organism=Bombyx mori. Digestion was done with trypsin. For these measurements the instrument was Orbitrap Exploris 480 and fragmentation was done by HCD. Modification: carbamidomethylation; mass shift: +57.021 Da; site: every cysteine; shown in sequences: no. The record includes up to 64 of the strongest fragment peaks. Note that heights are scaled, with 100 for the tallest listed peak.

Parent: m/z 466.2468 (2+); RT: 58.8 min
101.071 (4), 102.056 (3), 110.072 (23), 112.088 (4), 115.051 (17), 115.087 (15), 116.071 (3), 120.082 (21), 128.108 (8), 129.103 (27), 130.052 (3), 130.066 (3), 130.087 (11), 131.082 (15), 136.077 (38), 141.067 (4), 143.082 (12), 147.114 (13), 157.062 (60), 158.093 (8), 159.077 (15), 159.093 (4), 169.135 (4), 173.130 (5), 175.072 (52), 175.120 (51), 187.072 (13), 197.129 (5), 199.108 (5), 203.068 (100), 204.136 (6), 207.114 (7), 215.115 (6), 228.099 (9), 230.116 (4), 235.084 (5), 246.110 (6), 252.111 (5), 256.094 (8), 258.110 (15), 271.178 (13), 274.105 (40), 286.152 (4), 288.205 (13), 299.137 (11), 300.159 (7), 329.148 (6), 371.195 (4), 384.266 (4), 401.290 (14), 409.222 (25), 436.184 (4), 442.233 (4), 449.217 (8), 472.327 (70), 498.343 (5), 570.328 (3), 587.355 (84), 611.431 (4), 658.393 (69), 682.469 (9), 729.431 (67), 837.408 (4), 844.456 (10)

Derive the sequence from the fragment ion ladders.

Given a precursor m/z of 466.2468 and a charge of 2+, the neutral mass equals 930.479 Da.

With water plus a proton (19.018) as the starting point, the y ladder from the C-terminus reads:
y1 175.120: +156.102 = R
y2 288.205: +113.085 = L/I
y3 401.290: +113.085 = L/I
y4 472.327: +71.037 = A
y5 587.355: +115.028 = D
y6 658.393: +71.038 = A
y7 729.431: +71.038 = A
y8 844.456: +115.025 = D
Whole peptide (MH+) minus the last y ion: 87.03 = S

b fragments, read from the N-terminus, starting with one proton (1.007):
b2 203.068: +202.061 = a gap, perhaps A + M, or D + S
b3 274.105: +71.037 = A

The peptide matched here is SDAADALLR; its mass is calculated as 930.477 Da. These steps cannot tell L from I.

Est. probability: 99%
Identified fragments: [(203.068, "b2"), (587.355, "y5"), (472.327, "y4"), (658.393, "y6"), (729.431, "y7"), (175.072, "a2"), (175.120, "y1"), (274.105, "b3"), (258.110, "int(DAA)"), (159.077, "int(DA-28)"), (115.087, "int(AA-28)"), (401.290, "y3"), (187.072, "int(DA)"), (288.205, "y2"), (271.178, "y2-17"), (143.082, "int(AA)"), (844.456, "y8"), (256.094, "b3-18"), (158.093, "y1-17"), (300.159, "int(DAL)"), (246.110, "a3"), (329.148, "int(AADA)"), (371.195, "int(ADAL)"), (384.266, "y3-17"), (112.088, "immonium R-17"), (570.328, "y5-17")]